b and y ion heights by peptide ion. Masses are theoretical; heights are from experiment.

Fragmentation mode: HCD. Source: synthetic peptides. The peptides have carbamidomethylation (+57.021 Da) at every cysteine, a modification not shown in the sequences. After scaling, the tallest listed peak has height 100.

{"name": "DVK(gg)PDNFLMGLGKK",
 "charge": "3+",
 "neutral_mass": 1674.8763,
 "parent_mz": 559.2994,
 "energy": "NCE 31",
 "msms": [
  {"mz": 147.113, "intensity": 7, "assignment": "y1"},
  {"mz": 215.103, "intensity": 14, "assignment": "b2"},
  {"mz": 251.671, "intensity": 1, "assignment": "y5++"},
  {"mz": 275.208, "intensity": 4, "assignment": "y2"},
  {"mz": 317.191, "intensity": 11, "assignment": "y6++"},
  {"mz": 332.229, "intensity": 13, "assignment": "y3"},
  {"mz": 373.733, "intensity": 6, "assignment": "y7++"},
  {"mz": 445.313, "intensity": 6, "assignment": "y4"},
  {"mz": 447.267, "intensity": 4, "assignment": "y8++"},
  {"mz": 457.241, "intensity": 39, "assignment": "b3"},
  {"mz": 465.719, "intensity": 5, "assignment": "b7++"},
  {"mz": 502.335, "intensity": 52, "assignment": "y5"},
  {"mz": 504.289, "intensity": 6, "assignment": "y9++"},
  {"mz": 522.261, "intensity": 1, "assignment": "b8++"},
  {"mz": 561.802, "intensity": 3, "assignment": "y10++"},
  {"mz": 610.329, "intensity": 100, "assignment": "y11++"},
  {"mz": 633.375, "intensity": 97, "assignment": "y6"},
  {"mz": 669.320, "intensity": 3, "assignment": "b5"},
  {"mz": 731.398, "intensity": 79, "assignment": "y12++"},
  {"mz": 746.459, "intensity": 35, "assignment": "y7"},
  {"mz": 780.932, "intensity": 1, "assignment": "y13++"},
  {"mz": 783.363, "intensity": 13, "assignment": "b6"},
  {"mz": 893.528, "intensity": 5, "assignment": "y8"},
  {"mz": 930.432, "intensity": 22, "assignment": "b7"},
  {"mz": 1007.571, "intensity": 5, "assignment": "y9"},
  {"mz": 1043.516, "intensity": 4, "assignment": "b8"},
  {"mz": 1122.598, "intensity": 5, "assignment": "y10"},
  {"mz": 1219.650, "intensity": 4, "assignment": "y11"}
]}

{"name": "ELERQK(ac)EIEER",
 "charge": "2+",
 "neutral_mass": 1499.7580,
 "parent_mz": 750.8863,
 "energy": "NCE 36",
 "msms": [
  {"mz": 175.119, "intensity": 85, "assignment": "y1"},
  {"mz": 243.134, "intensity": 9, "assignment": "b2"},
  {"mz": 304.162, "intensity": 100, "assignment": "y2"},
  {"mz": 433.204, "intensity": 8, "assignment": "y3"},
  {"mz": 528.278, "intensity": 15, "assignment": "b4"},
  {"mz": 546.288, "intensity": 36, "assignment": "y4"},
  {"mz": 565.302, "intensity": 38, "assignment": "y8++"},
  {"mz": 675.331, "intensity": 31, "assignment": "y5"},
  {"mz": 686.365, "intensity": 37, "assignment": "y10++"},
  {"mz": 845.436, "intensity": 13, "assignment": "y6"},
  {"mz": 955.484, "intensity": 74, "assignment": "b7"},
  {"mz": 973.495, "intensity": 26, "assignment": "y7"},
  {"mz": 1068.568, "intensity": 22, "assignment": "b8"},
  {"mz": 1197.611, "intensity": 53, "assignment": "b9"},
  {"mz": 1326.654, "intensity": 28, "assignment": "b10"}
]}

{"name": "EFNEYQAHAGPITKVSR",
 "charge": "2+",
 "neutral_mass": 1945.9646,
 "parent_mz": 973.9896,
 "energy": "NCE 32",
 "msms": [
  {"mz": 175.119, "intensity": 9, "assignment": "y1"},
  {"mz": 262.151, "intensity": 19, "assignment": "y2"},
  {"mz": 277.118, "intensity": 8, "assignment": "b2"},
  {"mz": 361.219, "intensity": 11, "assignment": "y3"},
  {"mz": 391.161, "intensity": 13, "assignment": "b3"},
  {"mz": 489.314, "intensity": 11, "assignment": "y4"},
  {"mz": 520.204, "intensity": 21, "assignment": "b4"},
  {"mz": 533.312, "intensity": 12, "assignment": "y10++"},
  {"mz": 568.830, "intensity": 6, "assignment": "y11++"},
  {"mz": 590.362, "intensity": 19, "assignment": "y5"},
  {"mz": 632.860, "intensity": 7, "assignment": "y12++"},
  {"mz": 683.267, "intensity": 11, "assignment": "b5"},
  {"mz": 714.391, "intensity": 24, "assignment": "y13++"},
  {"mz": 778.913, "intensity": 10, "assignment": "y14++"},
  {"mz": 800.499, "intensity": 22, "assignment": "y7"},
  {"mz": 811.326, "intensity": 3, "assignment": "b6"},
  {"mz": 835.934, "intensity": 15, "assignment": "y15++"},
  {"mz": 857.520, "intensity": 100, "assignment": "y8"},
  {"mz": 882.363, "intensity": 10, "assignment": "b7"},
  {"mz": 909.468, "intensity": 4, "assignment": "y16++"},
  {"mz": 928.557, "intensity": 92, "assignment": "y9"},
  {"mz": 1019.422, "intensity": 21, "assignment": "b8"},
  {"mz": 1065.616, "intensity": 77, "assignment": "y10"},
  {"mz": 1090.459, "intensity": 19, "assignment": "b9"},
  {"mz": 1136.653, "intensity": 53, "assignment": "y11"},
  {"mz": 1147.480, "intensity": 9, "assignment": "b10"},
  {"mz": 1264.712, "intensity": 27, "assignment": "y12"},
  {"mz": 1427.775, "intensity": 4, "assignment": "y13"}
]}

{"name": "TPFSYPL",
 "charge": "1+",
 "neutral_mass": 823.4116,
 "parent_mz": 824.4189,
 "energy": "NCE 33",
 "msms": [
  {"mz": 199.108, "intensity": 31, "assignment": "b2"},
  {"mz": 229.155, "intensity": 100, "assignment": "y2"},
  {"mz": 346.176, "intensity": 38, "assignment": "b3"},
  {"mz": 392.218, "intensity": 20, "assignment": "y3"},
  {"mz": 433.208, "intensity": 67, "assignment": "b4"},
  {"mz": 596.271, "intensity": 21, "assignment": "b5"},
  {"mz": 693.324, "intensity": 4, "assignment": "b6"},
  {"mz": 723.371, "intensity": 4, "assignment": "y6"}
]}

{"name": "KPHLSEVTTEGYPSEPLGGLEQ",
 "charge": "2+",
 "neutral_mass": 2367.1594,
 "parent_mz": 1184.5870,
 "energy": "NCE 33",
 "msms": [
  {"mz": 147.076, "intensity": 20, "assignment": "y1"},
  {"mz": 226.155, "intensity": 32, "assignment": "b2"},
  {"mz": 276.119, "intensity": 15, "assignment": "y2"},
  {"mz": 363.214, "intensity": 4, "assignment": "b3"},
  {"mz": 389.203, "intensity": 4, "assignment": "y3"},
  {"mz": 446.225, "intensity": 5, "assignment": "y4"},
  {"mz": 476.298, "intensity": 8, "assignment": "b4"},
  {"mz": 503.246, "intensity": 14, "assignment": "y5"},
  {"mz": 590.304, "intensity": 5, "assignment": "b11++"},
  {"mz": 616.330, "intensity": 5, "assignment": "y6"},
  {"mz": 671.836, "intensity": 5, "assignment": "b12++"},
  {"mz": 692.373, "intensity": 8, "assignment": "b6"},
  {"mz": 713.383, "intensity": 100, "assignment": "y7"},
  {"mz": 720.362, "intensity": 3, "assignment": "b13++"},
  {"mz": 791.441, "intensity": 16, "assignment": "b7"},
  {"mz": 828.399, "intensity": 6, "assignment": "b15++"},
  {"mz": 842.425, "intensity": 6, "assignment": "y8"},
  {"mz": 876.926, "intensity": 2, "assignment": "b16++"},
  {"mz": 892.489, "intensity": 8, "assignment": "b8"},
  {"mz": 929.457, "intensity": 1, "assignment": "y9"},
  {"mz": 933.468, "intensity": 2, "assignment": "b17++"},
  {"mz": 961.978, "intensity": 2, "assignment": "b18++"},
  {"mz": 990.489, "intensity": 5, "assignment": "b19++"},
  {"mz": 993.536, "intensity": 5, "assignment": "b9"},
  {"mz": 1026.510, "intensity": 28, "assignment": "y10"},
  {"mz": 1047.031, "intensity": 2, "assignment": "b20++"},
  {"mz": 1122.579, "intensity": 12, "assignment": "b10"},
  {"mz": 1179.600, "intensity": 10, "assignment": "b11"},
  {"mz": 1189.573, "intensity": 2, "assignment": "y11"},
  {"mz": 1342.664, "intensity": 33, "assignment": "b12"},
  {"mz": 1655.791, "intensity": 3, "assignment": "b15"}
]}

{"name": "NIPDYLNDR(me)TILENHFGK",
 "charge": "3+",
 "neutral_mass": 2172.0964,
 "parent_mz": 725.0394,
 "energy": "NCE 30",
 "msms": [
  {"mz": 204.134, "intensity": 3, "assignment": "y2"},
  {"mz": 228.134, "intensity": 12, "assignment": "b2"},
  {"mz": 351.203, "intensity": 6, "assignment": "y3"},
  {"mz": 488.262, "intensity": 3, "assignment": "y4"},
  {"mz": 602.305, "intensity": 4, "assignment": "y5"},
  {"mz": 614.844, "intensity": 3, "assignment": "y10++"},
  {"mz": 716.361, "intensity": 2, "assignment": "b6"},
  {"mz": 729.378, "intensity": 6, "assignment": "y12++"},
  {"mz": 731.347, "intensity": 2, "assignment": "y6"},
  {"mz": 785.920, "intensity": 5, "assignment": "y13++"},
  {"mz": 786.407, "intensity": 4, "assignment": "b13++"},
  {"mz": 844.431, "intensity": 3, "assignment": "y7"},
  {"mz": 867.452, "intensity": 23, "assignment": "y14++"},
  {"mz": 924.966, "intensity": 13, "assignment": "y15++"},
  {"mz": 973.492, "intensity": 100, "assignment": "y16++"}
]}

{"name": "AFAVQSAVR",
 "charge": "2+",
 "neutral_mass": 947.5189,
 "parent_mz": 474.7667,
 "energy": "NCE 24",
 "msms": [
  {"mz": 175.119, "intensity": 5, "assignment": "y1"},
  {"mz": 219.113, "intensity": 58, "assignment": "b2"},
  {"mz": 274.187, "intensity": 3, "assignment": "y2"},
  {"mz": 280.661, "intensity": 5, "assignment": "y5++"},
  {"mz": 290.150, "intensity": 49, "assignment": "b3"},
  {"mz": 330.195, "intensity": 7, "assignment": "y6++"},
  {"mz": 345.224, "intensity": 5, "assignment": "y3"},
  {"mz": 365.714, "intensity": 6, "assignment": "y7++"},
  {"mz": 389.218, "intensity": 9, "assignment": "b4"},
  {"mz": 432.257, "intensity": 27, "assignment": "y4"},
  {"mz": 439.248, "intensity": 8, "assignment": "y8++"},
  {"mz": 517.277, "intensity": 2, "assignment": "b5"},
  {"mz": 560.315, "intensity": 74, "assignment": "y5"},
  {"mz": 659.383, "intensity": 45, "assignment": "y6"},
  {"mz": 730.421, "intensity": 100, "assignment": "y7"},
  {"mz": 877.489, "intensity": 1, "assignment": "y8"}
]}

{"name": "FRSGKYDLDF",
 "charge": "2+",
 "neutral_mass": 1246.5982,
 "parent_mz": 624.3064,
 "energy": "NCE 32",
 "msms": [
  {"mz": 166.086, "intensity": 24, "assignment": "y1"},
  {"mz": 281.113, "intensity": 32, "assignment": "y2"},
  {"mz": 304.177, "intensity": 12, "assignment": "b2"},
  {"mz": 370.198, "intensity": 7, "assignment": "b6++"},
  {"mz": 391.209, "intensity": 2, "assignment": "b3"},
  {"mz": 394.197, "intensity": 2, "assignment": "y3"},
  {"mz": 427.711, "intensity": 75, "assignment": "b7++"},
  {"mz": 448.230, "intensity": 6, "assignment": "b4"},
  {"mz": 484.253, "intensity": 39, "assignment": "b8++"},
  {"mz": 541.767, "intensity": 100, "assignment": "b9++"},
  {"mz": 550.772, "intensity": 43, "assignment": "y9++"},
  {"mz": 576.325, "intensity": 33, "assignment": "b5"},
  {"mz": 739.389, "intensity": 23, "assignment": "b6"},
  {"mz": 854.416, "intensity": 76, "assignment": "b7"},
  {"mz": 944.436, "intensity": 5, "assignment": "y8"},
  {"mz": 967.500, "intensity": 14, "assignment": "b8"},
  {"mz": 1082.526, "intensity": 10, "assignment": "b9"},
  {"mz": 1100.537, "intensity": 3, "assignment": "y9"}
]}

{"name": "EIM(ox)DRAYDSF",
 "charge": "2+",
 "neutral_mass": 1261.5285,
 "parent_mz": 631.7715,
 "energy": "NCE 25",
 "msms": [
  {"mz": 166.086, "intensity": 100, "assignment": "y1"},
  {"mz": 243.134, "intensity": 15, "assignment": "b2"},
  {"mz": 253.118, "intensity": 98, "assignment": "y2"},
  {"mz": 368.145, "intensity": 15, "assignment": "y3"},
  {"mz": 390.169, "intensity": 5, "assignment": "b3"},
  {"mz": 448.203, "intensity": 1, "assignment": "b7++"},
  {"mz": 505.716, "intensity": 9, "assignment": "b8++"},
  {"mz": 510.708, "intensity": 4, "assignment": "y8++"},
  {"mz": 531.209, "intensity": 9, "assignment": "y4"},
  {"mz": 549.232, "intensity": 13, "assignment": "b9++"},
  {"mz": 567.250, "intensity": 4, "assignment": "y9++"},
  {"mz": 602.246, "intensity": 2, "assignment": "y5"},
  {"mz": 661.297, "intensity": 5, "assignment": "b5"},
  {"mz": 732.334, "intensity": 9, "assignment": "b6"},
  {"mz": 758.347, "intensity": 5, "assignment": "y6"},
  {"mz": 873.374, "intensity": 18, "assignment": "y7"},
  {"mz": 895.398, "intensity": 23, "assignment": "b7"},
  {"mz": 1010.425, "intensity": 36, "assignment": "b8"},
  {"mz": 1020.409, "intensity": 39, "assignment": "y8"},
  {"mz": 1097.457, "intensity": 21, "assignment": "b9"}
]}